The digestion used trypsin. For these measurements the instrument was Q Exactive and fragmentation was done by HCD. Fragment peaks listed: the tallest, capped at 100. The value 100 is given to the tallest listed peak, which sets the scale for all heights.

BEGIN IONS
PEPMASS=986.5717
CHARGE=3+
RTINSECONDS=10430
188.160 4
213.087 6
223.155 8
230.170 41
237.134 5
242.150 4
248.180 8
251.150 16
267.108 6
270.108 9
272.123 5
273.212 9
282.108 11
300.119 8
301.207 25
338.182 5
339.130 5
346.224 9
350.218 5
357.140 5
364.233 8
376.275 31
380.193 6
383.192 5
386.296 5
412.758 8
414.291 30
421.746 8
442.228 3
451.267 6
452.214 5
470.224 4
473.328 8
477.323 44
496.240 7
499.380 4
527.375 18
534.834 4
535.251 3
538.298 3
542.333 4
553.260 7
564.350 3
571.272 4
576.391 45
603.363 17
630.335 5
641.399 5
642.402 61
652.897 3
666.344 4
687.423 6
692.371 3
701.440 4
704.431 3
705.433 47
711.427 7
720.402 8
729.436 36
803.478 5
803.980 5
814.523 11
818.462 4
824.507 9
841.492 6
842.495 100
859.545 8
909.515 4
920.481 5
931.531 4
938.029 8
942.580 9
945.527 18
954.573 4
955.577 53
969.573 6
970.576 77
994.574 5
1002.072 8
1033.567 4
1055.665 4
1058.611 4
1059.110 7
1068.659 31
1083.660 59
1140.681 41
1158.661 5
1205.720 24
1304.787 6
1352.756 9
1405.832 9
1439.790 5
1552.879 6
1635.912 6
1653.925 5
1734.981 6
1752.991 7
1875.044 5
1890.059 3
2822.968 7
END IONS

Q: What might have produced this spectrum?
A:
- [+229.1629]-ALLDSLQLGPDSLTVHLIHEVTK[+229.1629] (confidence 99%)

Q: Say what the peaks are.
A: y1 +K[+229.1629] at 376.275 | y2 +T at 477.323 | y3 +V at 576.391 | y4 +E at 705.433 | y5 +H at 842.495 | y5^2 at 421.746 | y6 +I at 955.577 | y7 +L at 1068.659 | y7^2 at 534.834 | y8 +H at 1205.720 | y8^2 at 603.363 | y9 +V at 1304.787 | y9^2 at 652.897 | y10 +T at 1405.832 | y12^2 +SL at 803.478 | y14^2 +PD at 909.515 | y15 +G at 1875.044 | y15^2 at 938.029 | y16^2 +L at 994.574 | y19^2 +SLQ at 1158.661 | b1 +[+229.1629]-A at 301.207 | b2 +L at 414.291 | b3 +L at 527.375 | b4 +D at 642.402 | b5 +S at 729.436 | b7 +LQ at 970.576 | b8 +L at 1083.660 | b9 +G at 1140.681 | b11 +PD at 1352.756 | b12 +S at 1439.790 | b13 +L at 1552.879 | b14 +T at 1653.925 | b15 +V at 1752.991 | b16 +H at 1890.059 | b16^2 at 945.527 | b17^2 +L at 1002.072 | b18^2 +I at 1058.611 | y4-H2O at 687.423 | b5-H2O at 711.427 | b6-H2O at 824.507 | b14-H2O at 1635.912 | b15-H2O at 1734.981 | a1 at 273.212 | a2 at 386.296 | a3 at 499.380 | a5 at 701.440 | a7 at 942.580 | a8 at 1055.665 | PD internal at 213.087 | HL-CO internal at 223.155 | VH internal at 237.134 | LQ internal at 242.150 | HL internal at 251.150 | HE internal at 267.108 | GPD internal at 270.108 | PDS-H2O internal at 282.108 | PDS internal at 300.119 | TVH internal at 338.182 | VHL internal at 350.218 | GPDS internal at 357.140 | HLI internal at 364.233 | IHE internal at 380.193 | LGPD internal at 383.192 | LTVH internal at 451.267 | cleaved tag at 230.170 | y12^2 13C at 803.980 | b18^2 13C at 1059.110

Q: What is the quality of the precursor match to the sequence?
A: Since the calculated m/z is 986.5740, the error works out to -2.4 ppm.

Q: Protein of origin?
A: Neutral alpha-glucosidase AB (GANAB, Q14697), residues 62 to 84.

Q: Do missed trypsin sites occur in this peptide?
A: Zero missed sites.